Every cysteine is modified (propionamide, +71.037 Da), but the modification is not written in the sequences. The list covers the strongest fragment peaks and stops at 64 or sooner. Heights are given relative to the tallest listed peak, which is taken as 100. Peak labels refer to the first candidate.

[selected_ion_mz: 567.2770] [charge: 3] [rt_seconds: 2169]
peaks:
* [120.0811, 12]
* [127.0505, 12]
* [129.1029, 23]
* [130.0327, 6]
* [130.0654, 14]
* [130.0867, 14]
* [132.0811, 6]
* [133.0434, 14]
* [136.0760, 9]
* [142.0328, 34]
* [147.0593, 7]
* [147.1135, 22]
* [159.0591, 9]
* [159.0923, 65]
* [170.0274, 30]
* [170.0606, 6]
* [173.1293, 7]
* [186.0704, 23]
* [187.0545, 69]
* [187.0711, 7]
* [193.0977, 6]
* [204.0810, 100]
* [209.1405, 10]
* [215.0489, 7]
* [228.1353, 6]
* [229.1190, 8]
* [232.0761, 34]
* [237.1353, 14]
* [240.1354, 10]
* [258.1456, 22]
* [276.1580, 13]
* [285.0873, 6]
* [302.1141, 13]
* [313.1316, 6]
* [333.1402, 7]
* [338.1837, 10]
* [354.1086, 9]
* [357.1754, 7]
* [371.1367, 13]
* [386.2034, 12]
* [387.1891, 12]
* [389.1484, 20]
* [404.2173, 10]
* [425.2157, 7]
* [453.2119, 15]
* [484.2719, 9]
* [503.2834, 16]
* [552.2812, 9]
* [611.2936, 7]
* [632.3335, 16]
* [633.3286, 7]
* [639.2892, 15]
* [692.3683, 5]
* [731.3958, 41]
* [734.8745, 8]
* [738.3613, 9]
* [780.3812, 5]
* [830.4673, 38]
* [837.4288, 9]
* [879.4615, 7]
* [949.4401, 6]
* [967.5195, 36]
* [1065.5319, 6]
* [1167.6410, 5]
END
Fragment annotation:
m/z 147.1135: y1+ +K
m/z 276.1580: y2+ +E
m/z 404.2173: y3+ +Q
m/z 503.2834: y4+ +V
m/z 632.3335: y5+ +E
m/z 731.3958: y6+ +V
m/z 830.4673: y7+ +V
m/z 967.5195: y8+ +H
m/z 484.2719: y8++
m/z 1167.6410: y10+ +SI
m/z 734.8745: y12++ +WD
m/z 232.0761: b2+ +GC
m/z 129.1029: y1-H2O+
m/z 130.0867: y1-NH3+
m/z 258.1456: y2-H2O+
m/z 386.2034: y3-H2O+
m/z 387.1891: y3-NH3+
m/z 633.3286: y11-NH3++
m/z 204.0810: a2+
m/z 209.1405: internal HV-CO
m/z 228.1353: internal VQ
m/z 229.1190: internal VE
m/z 237.1353: internal HV
m/z 302.1141: internal WD
m/z 338.1837: internal SIH
m/z 357.1754: internal EVQ
m/z 371.1367: internal WDS-H2O
m/z 389.1484: internal WDS
m/z 453.2119: internal DSIH
m/z 159.0923: immonium W
Peptide call: GCWDSIHVVEVQEK
Estimated probability: 99%
Mods: only the fixed ones
Formula: C74H114N20O24S
Theoretical neutral mass: 1698.8036 Da
Error: +3.3 ppm
Source protein: F-actin-capping protein subunit beta (CAPZB, P47756)
Location: 146-159
Neutral mass: 1698.809 Da

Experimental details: The origin of the sample is Homo sapiens. Sample details: material: primary hepatic stellate cells; treatment: vehicle (PBS); time: 2 h; extract: anti-His tag co-immunoprecipitation. Peptides were generated by digestion with trypsin. Precursors were fragmented using HCD; instrument: Orbitrap Fusion.